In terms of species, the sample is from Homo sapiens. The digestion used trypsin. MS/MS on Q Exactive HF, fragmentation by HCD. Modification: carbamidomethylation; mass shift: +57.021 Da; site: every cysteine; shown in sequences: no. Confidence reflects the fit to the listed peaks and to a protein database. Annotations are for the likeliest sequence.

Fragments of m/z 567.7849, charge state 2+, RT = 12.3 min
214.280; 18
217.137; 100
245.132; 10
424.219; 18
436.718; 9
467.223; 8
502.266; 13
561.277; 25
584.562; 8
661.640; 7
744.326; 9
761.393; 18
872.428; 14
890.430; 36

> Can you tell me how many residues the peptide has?
Number of residues: 9.

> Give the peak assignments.
217.137 (a2) | 245.132 (b2) | 424.219 (y4) | 436.718 (y7-18(2+)) | 467.223 (EK(+72.02)H internal) | 502.266 (y8(2+)) | 561.277 (y5) | 761.393 (y6) | 872.428 (y7-18) | 890.430 (y7)

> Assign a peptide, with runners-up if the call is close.
MIEK(+72.02)HGGYK (confidence 90%)

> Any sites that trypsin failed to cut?
No missed cleavages.

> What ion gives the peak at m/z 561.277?
The ion at m/z 561.277 is y5, corresponding to the last 5 residues (HGGYK), charge 1+.

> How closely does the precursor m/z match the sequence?
Since the calculated m/z is 567.7842, the error works out to +1.2 ppm.

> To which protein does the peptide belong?
Importin-7 (IPO7, O95373), residues 1010 to 1018.